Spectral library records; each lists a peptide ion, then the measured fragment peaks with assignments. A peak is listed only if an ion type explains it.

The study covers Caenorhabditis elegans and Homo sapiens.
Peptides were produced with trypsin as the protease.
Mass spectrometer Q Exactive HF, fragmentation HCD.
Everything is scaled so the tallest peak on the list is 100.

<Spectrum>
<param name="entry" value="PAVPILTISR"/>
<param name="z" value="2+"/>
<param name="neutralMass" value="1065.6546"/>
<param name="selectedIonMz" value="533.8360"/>
<m_z>74.06 86.10 112.09 141.10 143.12 158.09 169.10 169.13 171.11 173.13 175.12 183.11 183.15 187.14 197.13 201.12 211.14 215.14 240.17 268.17 310.21 324.23 375.24 400.25 425.28 476.28 589.37 702.45 781.50 782.47 799.51 898.57 969.61</m_z>
<y>5 81 2 23 6 3 100 7 3 3 16 4 19 5 14 11 11 6 3 17 4 3 2 5 3 4 11 3 2 2 57 4 4</y>
<ann>"imm T" "imm L/I" "imm R-NH3" "a2" "internal-AV-CO" "y1-NH3" "b2" "internal-VP-CO" "internal-AV" "internal-IS-CO" "y1" "internal-IS-H2O" "internal-PI-CO" "internal-LT-CO" "internal-VP" "internal-IS" "internal-PI" "internal-LT" "a3" "b3" "internal-VPI" "internal-PIL" "y3" "y7 2+" "internal-PILT" "y4" "y5" "y6" "y7-H2O" "y7-NH3" "y7" "y8" "y9"</ann>
</Spectrum>
Estimated probability: 0.99